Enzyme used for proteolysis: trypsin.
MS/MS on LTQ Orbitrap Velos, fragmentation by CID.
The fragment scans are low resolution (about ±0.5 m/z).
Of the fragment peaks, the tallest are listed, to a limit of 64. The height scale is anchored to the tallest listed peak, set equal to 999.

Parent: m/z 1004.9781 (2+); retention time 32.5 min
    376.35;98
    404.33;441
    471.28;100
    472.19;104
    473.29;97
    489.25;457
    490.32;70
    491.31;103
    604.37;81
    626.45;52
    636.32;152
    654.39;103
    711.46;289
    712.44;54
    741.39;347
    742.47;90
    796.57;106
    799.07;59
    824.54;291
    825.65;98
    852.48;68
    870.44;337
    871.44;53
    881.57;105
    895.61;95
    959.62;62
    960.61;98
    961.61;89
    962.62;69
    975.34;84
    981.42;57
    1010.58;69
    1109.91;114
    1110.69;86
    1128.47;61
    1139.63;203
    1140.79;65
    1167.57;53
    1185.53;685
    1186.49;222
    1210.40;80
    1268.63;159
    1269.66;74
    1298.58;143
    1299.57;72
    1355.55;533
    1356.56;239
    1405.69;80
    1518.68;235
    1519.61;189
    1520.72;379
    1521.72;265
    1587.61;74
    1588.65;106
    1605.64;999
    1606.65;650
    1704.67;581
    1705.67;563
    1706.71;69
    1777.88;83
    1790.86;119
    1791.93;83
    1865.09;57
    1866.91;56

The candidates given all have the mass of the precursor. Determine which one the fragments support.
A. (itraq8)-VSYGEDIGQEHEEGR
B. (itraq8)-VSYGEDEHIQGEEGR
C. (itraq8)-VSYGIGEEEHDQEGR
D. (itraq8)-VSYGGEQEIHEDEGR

C, peptide (itraq8)-VSYGIGEEEHDQEGR. Matched b and y ions per candidate: 13 for A, 12 for B, 22 for C and 11 for D.

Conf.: almost certain, 99%
Annotated peaks:
  1605.64 y14
  1185.53 y10
  1606.65 y14 isotope
  1355.55 y12
  489.25 y4
  404.33 b1
  1520.72 b11
  741.39 y6
  870.44 y7
  824.54 b5
  711.46 b4
  1521.72 b11 isotope
  1356.56 y12 isotope
  1518.68 y13
  1186.49 y10 isotope
  1139.63 b8
  1519.61 y13 isotope
  1268.63 b9
  636.32 b3-H2O
  1298.58 y11
  1588.65 y14-NH3
  796.57 a5
  881.57 b6
  472.19 y4-NH3
  654.39 b3
  491.31 b2
  471.28 y4-H2O
  376.35 a1
  825.65 b5 isotope
  742.47 y6 isotope
  1777.88 b13
  604.37 y5
  1405.69 b10
  1269.66 b9 isotope
  1587.61 y14-H2O
  1299.57 y11 isotope
  490.32 y4 isotope
  1010.58 b7
  852.48 y7-H2O
  1140.79 b8 isotope
  1128.47 y9
  981.42 y8-H2O
  712.44 b4 isotope
  1167.57 y10-H2O
  871.44 y7 isotope
  626.45 a3